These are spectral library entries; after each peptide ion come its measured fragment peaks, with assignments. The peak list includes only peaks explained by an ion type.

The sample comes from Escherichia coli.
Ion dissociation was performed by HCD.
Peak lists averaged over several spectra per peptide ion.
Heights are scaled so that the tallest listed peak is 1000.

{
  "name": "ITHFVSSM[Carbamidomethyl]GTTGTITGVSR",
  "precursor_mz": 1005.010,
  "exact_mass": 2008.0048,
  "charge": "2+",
  "mz_array": [110.071, 120.081, 175.119, 245.124, 262.151, 334.187, 352.197, 386.182, 418.240, 471.237, 471.271, 499.266, 598.332, 790.442, 891.487, 992.532, 1049.550],
  "intensity_array": [1000, 132, 184, 96, 55, 416, 727, 172, 111, 58, 226, 295, 105, 172, 284, 96, 151],
  "annotation": ["immonium H", "immonium F", "y1", "y2-NH3", "y2", "b3-H2O", "b3", "int. THF", "y4", "int. HFVS", "a4", "b4", "b5", "y8", "y9", "y10", "y11"]
}
Chance of being right: 0.99

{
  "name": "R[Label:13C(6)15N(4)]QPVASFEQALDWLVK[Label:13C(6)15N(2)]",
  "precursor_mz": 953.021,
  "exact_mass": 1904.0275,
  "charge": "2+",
  "mz_array": [101.071, 102.055, 120.081, 137.116, 155.127, 159.091, 254.195, 295.174, 367.279, 463.241, 491.295, 527.271, 553.358, 562.332, 562.788, 649.364, 796.433, 925.474, 1053.533, 1096.575, 1124.571, 1352.680],
  "intensity_array": [188, 142, 712, 453, 397, 1000, 260, 138, 85, 113, 116, 96, 96, 159, 157, 152, 201, 260, 119, 86, 135, 532],
  "annotation": ["immonium Q", "immonium E", "immonium F", "y1-H2O", "y1", "immonium W", "y2", "b2", "y3", "b8++", "b4", "b9++", "y4", "b5", "b10++", "b6", "b7", "b8", "b9", "a10", "b10", "b12"]
}
Chance of being right: 0.99

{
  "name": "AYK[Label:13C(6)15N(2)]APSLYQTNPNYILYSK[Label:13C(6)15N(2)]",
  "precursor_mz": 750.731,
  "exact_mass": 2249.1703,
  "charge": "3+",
  "mz_array": [101.071, 136.075, 137.116, 155.127, 207.112, 224.148, 242.158, 280.165, 298.175, 375.165, 391.195, 405.221, 424.243, 442.253, 488.248, 518.305, 601.332, 631.388, 739.420, 794.451, 1005.546],
  "intensity_array": [135, 1000, 488, 77, 148, 44, 159, 86, 104, 279, 59, 126, 50, 102, 98, 120, 45, 46, 90, 58, 124],
  "annotation": ["immonium Q", "immonium Y", "y1-H2O", "y1", "a2", "y2-H2O", "y2", "int. PSL-H2O", "int. PSL", "int. PNY", "int. NYI", "y3", "b4-H2O", "b4", "int. PNYI", "y4", "int. PNYIL", "y5", "b7", "y6", "y8"]
}
Chance of being right: 0.99